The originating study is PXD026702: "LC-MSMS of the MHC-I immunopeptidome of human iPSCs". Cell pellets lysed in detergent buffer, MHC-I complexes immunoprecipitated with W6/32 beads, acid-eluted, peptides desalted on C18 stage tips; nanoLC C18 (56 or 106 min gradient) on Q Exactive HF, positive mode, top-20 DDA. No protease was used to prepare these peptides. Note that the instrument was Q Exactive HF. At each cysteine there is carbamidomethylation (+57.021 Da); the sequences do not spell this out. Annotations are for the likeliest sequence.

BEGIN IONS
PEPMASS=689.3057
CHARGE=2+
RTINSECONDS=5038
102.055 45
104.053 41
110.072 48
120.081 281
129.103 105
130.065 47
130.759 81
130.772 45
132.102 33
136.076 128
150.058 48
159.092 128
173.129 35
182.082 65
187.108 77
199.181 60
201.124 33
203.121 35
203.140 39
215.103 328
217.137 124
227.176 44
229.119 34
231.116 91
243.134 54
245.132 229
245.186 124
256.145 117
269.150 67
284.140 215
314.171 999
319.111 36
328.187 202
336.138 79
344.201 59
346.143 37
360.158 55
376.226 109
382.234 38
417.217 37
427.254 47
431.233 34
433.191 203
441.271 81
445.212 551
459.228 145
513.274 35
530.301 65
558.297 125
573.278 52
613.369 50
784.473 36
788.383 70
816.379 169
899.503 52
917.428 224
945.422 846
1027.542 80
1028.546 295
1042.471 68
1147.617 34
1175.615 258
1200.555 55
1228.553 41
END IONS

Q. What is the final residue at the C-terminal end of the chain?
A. The residue is methionine (M).

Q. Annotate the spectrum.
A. 150.058 [y1 +M], 336.138 [y2 +W], 433.191 [y3 +P], 573.278 [b4], 816.379 [b6 +GW], 945.422 [b7 +E], 1042.471 [b8 +P], 1228.553 [b9 +W], 788.383 [a6], 917.428 [a7], 1200.555 [a9], 102.055 [immonium E], 104.053 [immonium M], 159.092 [immonium W]

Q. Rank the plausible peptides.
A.
- RTWEGWEPWM	very strong, 99%

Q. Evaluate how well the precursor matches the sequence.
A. From the calculated m/z, 689.3059, an error of -0.2 ppm follows.

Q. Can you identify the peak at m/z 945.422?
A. For m/z 945.422, the assignment is b7: the first 7 residues (RTWEGWE), charge 1+.